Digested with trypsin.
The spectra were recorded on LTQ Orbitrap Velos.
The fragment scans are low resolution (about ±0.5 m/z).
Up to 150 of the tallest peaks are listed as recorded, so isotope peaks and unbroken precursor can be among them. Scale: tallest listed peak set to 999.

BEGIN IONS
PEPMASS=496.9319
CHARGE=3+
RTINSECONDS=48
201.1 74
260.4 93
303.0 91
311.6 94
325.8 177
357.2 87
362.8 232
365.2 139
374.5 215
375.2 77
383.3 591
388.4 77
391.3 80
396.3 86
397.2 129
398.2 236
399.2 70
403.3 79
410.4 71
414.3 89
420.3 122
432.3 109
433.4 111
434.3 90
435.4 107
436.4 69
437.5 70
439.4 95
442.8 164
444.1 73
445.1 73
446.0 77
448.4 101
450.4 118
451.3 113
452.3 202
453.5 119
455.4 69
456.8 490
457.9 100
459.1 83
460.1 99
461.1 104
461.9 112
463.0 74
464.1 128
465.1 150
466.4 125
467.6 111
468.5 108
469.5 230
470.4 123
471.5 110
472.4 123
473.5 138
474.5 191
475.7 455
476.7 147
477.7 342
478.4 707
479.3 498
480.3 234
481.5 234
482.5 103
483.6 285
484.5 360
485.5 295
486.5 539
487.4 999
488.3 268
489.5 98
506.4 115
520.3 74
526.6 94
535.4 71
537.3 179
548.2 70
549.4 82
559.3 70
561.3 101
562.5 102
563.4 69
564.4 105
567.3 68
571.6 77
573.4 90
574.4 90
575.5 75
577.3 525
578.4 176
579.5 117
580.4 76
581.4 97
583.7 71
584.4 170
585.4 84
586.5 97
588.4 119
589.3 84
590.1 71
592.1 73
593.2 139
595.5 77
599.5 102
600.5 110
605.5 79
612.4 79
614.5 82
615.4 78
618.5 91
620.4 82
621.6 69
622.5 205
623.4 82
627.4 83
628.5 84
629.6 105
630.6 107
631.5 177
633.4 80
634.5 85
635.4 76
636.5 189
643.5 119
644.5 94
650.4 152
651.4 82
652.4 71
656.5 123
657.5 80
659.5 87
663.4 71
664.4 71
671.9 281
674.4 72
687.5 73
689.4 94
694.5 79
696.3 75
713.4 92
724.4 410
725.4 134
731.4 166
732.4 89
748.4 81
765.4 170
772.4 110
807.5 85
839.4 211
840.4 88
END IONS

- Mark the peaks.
  - 325.8: b6(2+)
- 362.8: y6(2+)
- 365.2: b3
- 383.3: b7(2+)
- 420.3: y7(2+)
- 456.8: b8(2+)
- 478.4: y4
- 506.4: b9(2+)
- 520.3: b5-NH3
- 537.3: b5
- 559.3: y5-H2O
- 577.3: y5
- 578.4: y5 isotope
- 631.5: y11(2+)
- 636.5: b11(2+)
- 650.4: b6
- 651.4: b6 isotope
- 724.4: y6
- 725.4: y6 isotope
- 765.4: b7
- 839.4: y7
- 840.4: y7 isotope

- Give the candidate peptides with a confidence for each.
  1. KVHGDIDFVM(+15.99)LAK [very strong]

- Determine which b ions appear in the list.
  b3, b5, b6, b7, b8, b9 and b11.

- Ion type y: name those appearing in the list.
  y4, y5, y6, y7 and y11.

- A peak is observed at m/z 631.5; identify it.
  m/z 631.5: y11(2+), the last 11 residues (HGDIDFVMLAK), charge 2+.

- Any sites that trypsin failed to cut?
  1 missed: after K1.